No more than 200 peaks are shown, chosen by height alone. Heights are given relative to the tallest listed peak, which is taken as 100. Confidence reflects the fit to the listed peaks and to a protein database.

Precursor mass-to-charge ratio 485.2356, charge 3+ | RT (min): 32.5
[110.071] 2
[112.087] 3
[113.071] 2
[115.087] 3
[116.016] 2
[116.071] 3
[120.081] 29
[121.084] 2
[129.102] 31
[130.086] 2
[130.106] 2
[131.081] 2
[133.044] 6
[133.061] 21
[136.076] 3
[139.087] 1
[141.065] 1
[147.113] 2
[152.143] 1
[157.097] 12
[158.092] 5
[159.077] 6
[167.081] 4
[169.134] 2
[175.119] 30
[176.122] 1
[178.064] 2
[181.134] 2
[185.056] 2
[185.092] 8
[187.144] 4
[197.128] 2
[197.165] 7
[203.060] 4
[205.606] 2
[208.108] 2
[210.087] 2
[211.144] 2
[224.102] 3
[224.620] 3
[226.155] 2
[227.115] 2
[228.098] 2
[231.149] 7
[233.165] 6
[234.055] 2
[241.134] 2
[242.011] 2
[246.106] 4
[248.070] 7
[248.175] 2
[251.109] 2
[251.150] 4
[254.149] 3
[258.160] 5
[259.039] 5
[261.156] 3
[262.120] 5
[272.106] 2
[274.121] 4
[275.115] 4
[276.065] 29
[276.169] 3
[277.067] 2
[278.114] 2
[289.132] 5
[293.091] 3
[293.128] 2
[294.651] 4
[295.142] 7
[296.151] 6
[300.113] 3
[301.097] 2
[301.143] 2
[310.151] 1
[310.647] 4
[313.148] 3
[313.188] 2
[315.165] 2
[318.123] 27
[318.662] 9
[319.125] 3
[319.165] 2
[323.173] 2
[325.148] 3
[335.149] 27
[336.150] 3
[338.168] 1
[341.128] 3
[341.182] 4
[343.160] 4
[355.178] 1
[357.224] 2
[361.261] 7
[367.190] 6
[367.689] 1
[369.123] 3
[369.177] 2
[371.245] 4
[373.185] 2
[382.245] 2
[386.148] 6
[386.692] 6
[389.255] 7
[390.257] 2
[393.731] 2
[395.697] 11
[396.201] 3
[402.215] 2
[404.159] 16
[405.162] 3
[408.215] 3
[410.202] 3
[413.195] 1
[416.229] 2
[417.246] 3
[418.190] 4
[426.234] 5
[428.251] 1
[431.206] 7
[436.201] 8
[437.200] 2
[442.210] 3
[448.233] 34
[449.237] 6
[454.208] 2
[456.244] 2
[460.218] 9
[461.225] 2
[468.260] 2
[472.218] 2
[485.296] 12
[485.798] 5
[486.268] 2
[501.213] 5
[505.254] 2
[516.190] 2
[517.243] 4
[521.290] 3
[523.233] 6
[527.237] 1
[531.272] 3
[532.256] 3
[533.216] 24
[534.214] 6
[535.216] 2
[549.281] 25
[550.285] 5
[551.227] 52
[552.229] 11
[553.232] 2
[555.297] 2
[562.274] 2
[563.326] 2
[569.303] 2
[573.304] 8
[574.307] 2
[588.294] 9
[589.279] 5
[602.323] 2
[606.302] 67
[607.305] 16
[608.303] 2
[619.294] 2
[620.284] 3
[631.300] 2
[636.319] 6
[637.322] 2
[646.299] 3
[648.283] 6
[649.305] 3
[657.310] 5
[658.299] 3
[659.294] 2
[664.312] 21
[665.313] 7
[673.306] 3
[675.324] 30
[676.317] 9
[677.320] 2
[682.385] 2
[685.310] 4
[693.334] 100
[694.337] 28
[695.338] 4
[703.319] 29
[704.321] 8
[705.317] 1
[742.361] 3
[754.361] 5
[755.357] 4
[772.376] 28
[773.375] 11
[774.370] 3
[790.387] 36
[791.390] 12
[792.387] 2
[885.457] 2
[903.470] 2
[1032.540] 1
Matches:
1. DC[Carbamidomethyl]KFLPSGTLC[Carbamidomethyl]R | confident, 99%
Monoisotopic mass: 1452.6854 Da
Neutral mass: 1452.685 Da
Stretches of unproven order: D1-C2
Peak annotations: y6 693.33, y5 606.30, b4 551.23, y7 790.39, y3 448.23, y1 175.12, y6-H2O 675.32, b2 276.07, immonium F 120.08, y7-H2O 772.38, y6 isotope 694.34, y2-NH3 318.12, y2 335.15, y4 549.28, b4-H2O 533.22, b5 664.31, y5 isotope 607.31, b3 404.16, int(PS-CO) 157.10, y7 isotope 791.39, b4 isotope 552.23, y7-H2O isotope 773.38, y7 2+ 395.70, y5-H2O 588.29, int(PS) 185.09, int(C[Carbamidomethyl]KF) 436.20, y3-NH3 431.21, a2 248.07, b5 isotope 665.31, y5-NH3 2+ 295.14, int(KFL) 389.26, immonium C(cam) 133.04, b3-H2O 386.15, a4 523.23, a5 636.32, y3 isotope 449.24, int(GT) 159.08, y7-H2O 2+ 386.69, y4 isotope 550.29, int(C[Carbamidomethyl]K) 289.13, y5-NH3 589.28, y1-NH3 158.09, y6 2nd isotope 695.34, y5-H2O 2+ 294.65, int(LC[Carbamidomethyl]) 274.12, int(SGT) 246.11, int(PS-H2O) 167.08, int(PSGT) 343.16, y2 isotope 336.15, y4-H2O 531.27, y2-NH3 isotope 319.13, immonium R-NH3 112.09, y7 2+ isotope 396.20, b3 isotope 405.16, y3 2+ 224.62, b5-H2O 646.30, int(KF) 276.17, y4-NH3 532.26, y5 2nd isotope 608.30, a5 isotope 637.32, y7 2nd isotope 792.39, int(KFL) isotope 390.26, int(GT-CO) 131.08, y8 903.47, immonium F isotope 121.08, b2 isotope 277.07, int(SGT-H2O) 228.10, int(LP) 211.14, int(KF-CO) 248.18, y8-H2O 885.46, int(PSGTL) 456.24, b4 2nd isotope 553.23, int(C[Carbamidomethyl]KF) isotope 437.20, y6-H2O 2+ 338.17, y1 isotope 176.12, int(GT-H2O) 141.07

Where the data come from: Conditions of this sample: run type: standard. Fragmentation: HCD. The sample consists of synthetic peptides.